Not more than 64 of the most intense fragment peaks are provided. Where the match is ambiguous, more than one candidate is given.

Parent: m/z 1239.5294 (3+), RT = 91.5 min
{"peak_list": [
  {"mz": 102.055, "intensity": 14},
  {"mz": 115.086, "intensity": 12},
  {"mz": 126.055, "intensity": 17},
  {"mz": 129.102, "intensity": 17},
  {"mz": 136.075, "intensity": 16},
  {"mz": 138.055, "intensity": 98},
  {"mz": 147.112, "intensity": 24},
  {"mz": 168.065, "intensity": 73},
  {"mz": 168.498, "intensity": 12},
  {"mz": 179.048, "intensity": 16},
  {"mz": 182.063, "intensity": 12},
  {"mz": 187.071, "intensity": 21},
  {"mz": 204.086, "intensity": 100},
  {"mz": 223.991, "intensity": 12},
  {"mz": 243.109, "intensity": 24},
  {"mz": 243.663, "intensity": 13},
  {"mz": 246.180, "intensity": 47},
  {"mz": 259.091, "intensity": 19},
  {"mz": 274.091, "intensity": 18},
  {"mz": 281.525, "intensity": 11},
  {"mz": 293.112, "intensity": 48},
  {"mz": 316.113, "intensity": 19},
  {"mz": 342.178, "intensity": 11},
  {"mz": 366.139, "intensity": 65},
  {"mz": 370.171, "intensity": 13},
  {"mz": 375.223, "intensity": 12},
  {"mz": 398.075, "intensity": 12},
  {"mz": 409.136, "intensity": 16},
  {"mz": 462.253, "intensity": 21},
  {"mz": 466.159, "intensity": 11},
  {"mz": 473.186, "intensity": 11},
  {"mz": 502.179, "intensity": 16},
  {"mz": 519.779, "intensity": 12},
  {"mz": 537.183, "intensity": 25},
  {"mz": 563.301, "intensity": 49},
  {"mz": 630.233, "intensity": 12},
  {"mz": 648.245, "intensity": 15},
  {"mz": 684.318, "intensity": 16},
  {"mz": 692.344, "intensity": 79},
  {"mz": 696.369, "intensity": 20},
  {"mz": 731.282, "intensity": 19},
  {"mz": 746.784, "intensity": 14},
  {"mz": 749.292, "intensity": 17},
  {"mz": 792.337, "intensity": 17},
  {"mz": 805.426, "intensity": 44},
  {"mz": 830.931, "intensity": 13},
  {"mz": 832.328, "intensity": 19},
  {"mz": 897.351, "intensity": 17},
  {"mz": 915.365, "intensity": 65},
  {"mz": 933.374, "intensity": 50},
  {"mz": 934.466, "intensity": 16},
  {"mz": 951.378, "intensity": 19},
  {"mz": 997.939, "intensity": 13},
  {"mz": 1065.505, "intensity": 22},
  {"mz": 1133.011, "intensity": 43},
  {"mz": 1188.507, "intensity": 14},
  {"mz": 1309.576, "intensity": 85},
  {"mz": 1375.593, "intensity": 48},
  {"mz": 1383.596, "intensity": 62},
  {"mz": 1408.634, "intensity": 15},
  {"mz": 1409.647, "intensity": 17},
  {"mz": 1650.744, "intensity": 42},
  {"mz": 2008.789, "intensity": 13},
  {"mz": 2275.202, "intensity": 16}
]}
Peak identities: 102.055 -> a1; 129.102 -> y1-H2O; 147.112 -> y1; 243.109 -> NQ internal; 246.180 -> y2; 342.178 -> VNQ internal; 375.223 -> y3; 462.253 -> y4; 502.179 -> b5-H2O; 563.301 -> y5; 630.233 -> b6-H2O; 648.245 -> b6; 692.344 -> y6; 731.282 -> b7-H2O; 749.292 -> b7; 805.426 -> y7; 832.328 -> b8-H2O; 933.374 -> b9-H2O; 934.466 -> y8; 951.378 -> b9; 1065.505 -> y9; 1188.507 -> b12-H2O; 1309.576 -> y11; 1383.596 -> y25++; 1408.634 -> y12; 1409.647 -> y12 M+1; 1650.744 -> y14
Best match: ESDSTQTTTPSASC[+57.0215]PESNSVNQVEDMEIETSEVK
Conf.: 0.90
Alternative assignments: none found
Modified residues: carbamidomethylation on C14
Elemental formula: C147H238N40O68S2
Theoretical neutral mass: 3715.5837 Da
Matched intensity: 44%
Bonds covered: 15 of 33
Protein: Nucleosome-remodeling factor subunit BPTF (BPTF, Q12830)
Taxon: Homo sapiens
Neutral mass: 3715.566 Da
Stretches of unproven order: E1-Q6, P10-V20, N21-Q22, E24-D25

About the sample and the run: Taxon: Homo sapiens. Sample conditions: method: strong cation exchange fractionation; extract: strong cation exchange peptide fraction; fraction: SCX fraction 2. Enzymatic digestion was performed using trypsin. The peptide ions were fragmented by HCD.